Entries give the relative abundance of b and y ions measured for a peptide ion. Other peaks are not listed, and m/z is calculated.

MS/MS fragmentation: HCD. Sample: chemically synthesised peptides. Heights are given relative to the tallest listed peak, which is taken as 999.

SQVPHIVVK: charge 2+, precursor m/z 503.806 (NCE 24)
147.113	63	y1
216.098	825	b2
246.181	31	y2
298.200	4	y5 2+
315.166	327	b3
345.250	30	y3
346.726	34	y6 2+
381.219	3	b7 2+
396.261	69	y7 2+
412.219	3	b4
458.334	18	y4
460.290	11	y8 2+
549.278	4	b5
595.393	28	y5
662.362	22	b6
692.445	999	y6
761.430	34	b7
791.514	285	y7
860.499	52	b8

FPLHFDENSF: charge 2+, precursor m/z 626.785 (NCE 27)
166.086	999	y1
245.128	105	b2
253.118	730	y2
358.213	44	b3
367.161	28	y3
379.187	58	b6 2+
443.708	103	b7 2+
495.271	247	b4
500.730	294	b8 2+
544.246	403	b9 2+
553.251	40	y9 2+
642.340	153	b5
757.367	291	b6
886.409	415	b7
895.358	40	y7
1000.452	863	b8
1008.442	37	y8
1087.484	516	b9

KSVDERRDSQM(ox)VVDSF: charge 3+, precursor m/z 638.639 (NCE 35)
166.086	999	y1
216.134	12	b2
253.118	408	y2
315.203	19	b3
368.145	19	y3
430.230	79	b4
436.241	7	b7 2+
467.214	5	y4
493.754	92	b8 2+
537.270	28	b9 2+
559.272	37	b5
601.300	87	b10 2+
674.817	227	b11 2+
715.373	26	b6
724.352	201	b12 2+
773.886	126	b13 2+
831.399	355	b14 2+
849.891	11	y14 2+
871.474	7	b7
874.915	74	b15 2+
893.407	37	y15 2+
986.501	11	b8

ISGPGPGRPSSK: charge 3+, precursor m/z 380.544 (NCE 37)
147.113	122	y1
201.123	101	b2
234.145	62	y2
316.180	18	y6 2+
321.177	32	y3
364.706	312	y7 2+
393.217	176	y8 2+
418.230	153	y4
441.743	322	y9 2+
470.254	112	y10 2+
513.770	42	y11 2+
574.331	22	y5
631.352	140	y6
728.405	635	y7
785.426	999	y8
882.479	73	y9